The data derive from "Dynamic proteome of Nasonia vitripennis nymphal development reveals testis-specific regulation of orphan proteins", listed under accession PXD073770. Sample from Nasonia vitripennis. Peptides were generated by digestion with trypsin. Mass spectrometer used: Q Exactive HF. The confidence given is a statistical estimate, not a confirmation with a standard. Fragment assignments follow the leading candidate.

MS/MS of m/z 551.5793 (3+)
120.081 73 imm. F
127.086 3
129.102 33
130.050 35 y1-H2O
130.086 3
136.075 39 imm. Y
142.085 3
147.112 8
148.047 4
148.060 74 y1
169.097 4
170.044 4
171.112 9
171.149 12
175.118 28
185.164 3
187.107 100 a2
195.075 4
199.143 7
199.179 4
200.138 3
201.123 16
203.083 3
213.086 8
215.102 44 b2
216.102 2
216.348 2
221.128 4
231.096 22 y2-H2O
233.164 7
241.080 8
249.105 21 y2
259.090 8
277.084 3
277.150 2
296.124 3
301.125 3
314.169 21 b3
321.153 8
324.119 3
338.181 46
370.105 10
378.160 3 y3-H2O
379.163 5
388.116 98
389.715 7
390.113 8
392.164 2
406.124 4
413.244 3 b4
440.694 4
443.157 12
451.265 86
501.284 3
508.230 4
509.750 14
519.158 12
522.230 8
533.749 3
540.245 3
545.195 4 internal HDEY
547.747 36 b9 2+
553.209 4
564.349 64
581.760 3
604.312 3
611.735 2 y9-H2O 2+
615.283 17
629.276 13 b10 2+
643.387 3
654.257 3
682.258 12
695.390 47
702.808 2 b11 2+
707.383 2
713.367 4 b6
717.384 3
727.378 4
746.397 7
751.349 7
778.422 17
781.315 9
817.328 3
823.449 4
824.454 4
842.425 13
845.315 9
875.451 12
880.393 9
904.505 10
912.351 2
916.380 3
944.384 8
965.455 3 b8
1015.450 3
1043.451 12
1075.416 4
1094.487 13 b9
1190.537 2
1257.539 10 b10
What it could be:
- DVVVYHHDEYFTE, probability 0.99
PTMs: none | Theoretical neutral mass: 1651.7155 Da | Mass error: +0.4 ppm | Matched intensity: 38% | Cleavages seen: 9 of 12 | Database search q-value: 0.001 | Measured neutral mass: 1651.716 Da